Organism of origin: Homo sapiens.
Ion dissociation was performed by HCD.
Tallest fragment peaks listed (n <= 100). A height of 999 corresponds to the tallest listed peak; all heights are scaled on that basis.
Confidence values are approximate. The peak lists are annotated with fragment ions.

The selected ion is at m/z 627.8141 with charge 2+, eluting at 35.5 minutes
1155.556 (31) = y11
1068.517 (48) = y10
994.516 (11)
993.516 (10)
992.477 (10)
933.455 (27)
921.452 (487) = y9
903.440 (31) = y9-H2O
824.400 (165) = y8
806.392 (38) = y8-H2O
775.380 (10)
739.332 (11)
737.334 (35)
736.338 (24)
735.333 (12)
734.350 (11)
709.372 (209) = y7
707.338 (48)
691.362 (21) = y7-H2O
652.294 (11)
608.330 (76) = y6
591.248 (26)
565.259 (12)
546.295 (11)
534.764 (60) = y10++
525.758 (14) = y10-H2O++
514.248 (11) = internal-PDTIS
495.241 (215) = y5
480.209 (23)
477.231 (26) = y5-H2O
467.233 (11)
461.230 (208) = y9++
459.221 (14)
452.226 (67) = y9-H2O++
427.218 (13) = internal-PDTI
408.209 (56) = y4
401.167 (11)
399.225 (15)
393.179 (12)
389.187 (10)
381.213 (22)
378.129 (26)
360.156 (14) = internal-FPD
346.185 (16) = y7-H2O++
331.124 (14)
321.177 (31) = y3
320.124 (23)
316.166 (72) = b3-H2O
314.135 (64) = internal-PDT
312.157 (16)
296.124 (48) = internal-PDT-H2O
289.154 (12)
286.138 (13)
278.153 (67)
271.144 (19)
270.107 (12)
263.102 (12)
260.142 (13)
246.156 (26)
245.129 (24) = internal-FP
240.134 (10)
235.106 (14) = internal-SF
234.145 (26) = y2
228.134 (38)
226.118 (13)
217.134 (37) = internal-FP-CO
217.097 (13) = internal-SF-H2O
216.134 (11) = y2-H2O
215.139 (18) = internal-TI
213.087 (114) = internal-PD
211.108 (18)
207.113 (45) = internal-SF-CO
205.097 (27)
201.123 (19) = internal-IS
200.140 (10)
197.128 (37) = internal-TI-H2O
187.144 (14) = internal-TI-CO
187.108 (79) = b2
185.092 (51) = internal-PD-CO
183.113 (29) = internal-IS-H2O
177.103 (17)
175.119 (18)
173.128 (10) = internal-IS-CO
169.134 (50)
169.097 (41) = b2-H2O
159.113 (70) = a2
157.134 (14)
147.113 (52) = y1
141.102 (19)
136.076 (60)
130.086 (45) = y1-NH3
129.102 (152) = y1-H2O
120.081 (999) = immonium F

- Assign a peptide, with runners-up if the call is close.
  VSFPDTISSSSK (0.99)

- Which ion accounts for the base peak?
  The peak at m/z 120.081 belongs to immonium F, i.e. the immonium ion of phenylalanine.

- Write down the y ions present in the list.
  y1, y2, y3, y4, y5, y6, y7, y8, y9, y10 and y11.

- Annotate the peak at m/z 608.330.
  The identity of the m/z 608.330 peak is y6: the last 6 residues (ISSSSK), charge 1+.